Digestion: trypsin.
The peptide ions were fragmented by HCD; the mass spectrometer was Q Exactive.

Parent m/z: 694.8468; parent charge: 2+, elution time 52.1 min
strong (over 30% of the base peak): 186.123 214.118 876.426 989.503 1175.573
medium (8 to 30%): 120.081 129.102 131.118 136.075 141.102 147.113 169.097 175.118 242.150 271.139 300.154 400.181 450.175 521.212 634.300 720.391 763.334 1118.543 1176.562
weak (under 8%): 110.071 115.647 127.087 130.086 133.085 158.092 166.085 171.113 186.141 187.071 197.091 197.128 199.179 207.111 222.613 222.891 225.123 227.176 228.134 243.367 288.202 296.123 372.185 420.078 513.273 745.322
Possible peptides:
- NVGEIIELAGCDR: confident
Elemental formula: C57H97N17O21S; Precursor mass error: +1.8 ppm; Share of listed intensity explained: 69%; Backbone bonds with an ion: 9 of 12; Neutral mass: 1387.679 Da
Identified fragments:
175.118 → y1 +R
450.175 → y4 +GCD
521.212 → y5 +A
634.300 → y6 +L
763.334 → y7 +E
876.426 → y8 +I
989.503 → y9 +I
1118.543 → y10 +E
1175.573 → y11 +G
214.118 → b2 +NV
271.139 → b3 +G
400.181 → b4 +E
158.092 → y1-NH3
745.322 → y7-H2O
197.091 → b2-NH3
186.123 → a2
372.185 → a4
187.071 → int(GE)
199.179 → int(II-CO)
227.176 → int(II)
242.150 → int(LAG)
300.154 → int(GEI)